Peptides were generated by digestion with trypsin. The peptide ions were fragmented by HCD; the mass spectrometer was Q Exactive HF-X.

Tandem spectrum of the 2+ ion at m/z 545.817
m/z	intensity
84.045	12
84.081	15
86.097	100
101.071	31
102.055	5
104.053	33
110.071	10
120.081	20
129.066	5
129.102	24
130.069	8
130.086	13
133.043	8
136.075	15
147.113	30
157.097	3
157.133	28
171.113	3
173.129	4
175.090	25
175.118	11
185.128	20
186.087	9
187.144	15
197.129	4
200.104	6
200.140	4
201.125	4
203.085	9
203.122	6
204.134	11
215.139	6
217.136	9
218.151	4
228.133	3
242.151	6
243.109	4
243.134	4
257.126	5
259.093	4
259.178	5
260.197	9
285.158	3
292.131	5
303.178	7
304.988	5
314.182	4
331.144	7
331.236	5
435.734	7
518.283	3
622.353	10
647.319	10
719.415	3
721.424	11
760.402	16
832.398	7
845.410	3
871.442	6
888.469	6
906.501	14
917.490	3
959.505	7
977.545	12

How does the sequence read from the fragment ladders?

Precursor at m/z 545.817 and 2+, hence neutral mass 1089.619 Da.

In the y series, reading runs from the C-terminus and begins at water plus a proton (19.018):
y1 147.113: +128.095 = K
y2 218.151: +71.038 = A
y3 331.236: +113.085 = L/I
y5 622.353: +291.117 = perhaps Q + Y (order unknown)
y6 721.424: +99.071 = V
y8 906.501: +185.077 = perhaps A + N, or G + Q (order unknown)
y9 977.545: +71.044 = A
Last y ion to MH+: 113.08 = L/I

b ions read from the N-terminal end; the starting point is a proton (1.007):
b2 185.128: +184.121 = perhaps A + L/I (order unknown)
b3 242.151: +57.023 = G
b(n) 760.402: +518.251 = a gap (residues unknown)
What is left from the last b ion to MH+ less water: 312.21 = possibly R + R

The complement of y 721.424 lies 128.06 from b 242.151: Q

Putting the steps together: LAGQV<291.117>LAK. This is not a full sequence. I and L are not distinguished.

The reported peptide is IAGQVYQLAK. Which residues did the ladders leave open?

- YQ: calculated 291.122, observed 291.117
Its calculated mass is 1089.618 Da, and the precursor gives 1089.619.

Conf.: 0.99
Peak assignments: {"84.045": "imm Q-NH3", "84.081": "imm K-NH3", "86.097": "imm L/I", "101.071": "imm Q", "129.066": "AG internal", "129.102": "y1-H2O", "130.086": "y1-NH3", "136.075": "imm Y", "147.113": "y1", "157.133": "a2", "185.128": "b2", "186.087": "GQ internal", "200.140": "y2-H2O", "201.125": "y2-NH3", "218.151": "y2", "228.133": "QV internal", "242.151": "b3", "257.126": "AGQ internal", "285.158": "GQV internal", "292.131": "YQ internal", "331.236": "y3", "622.353": "y5", "721.424": "y6", "760.402": "b7", "906.501": "y8", "977.545": "y9"}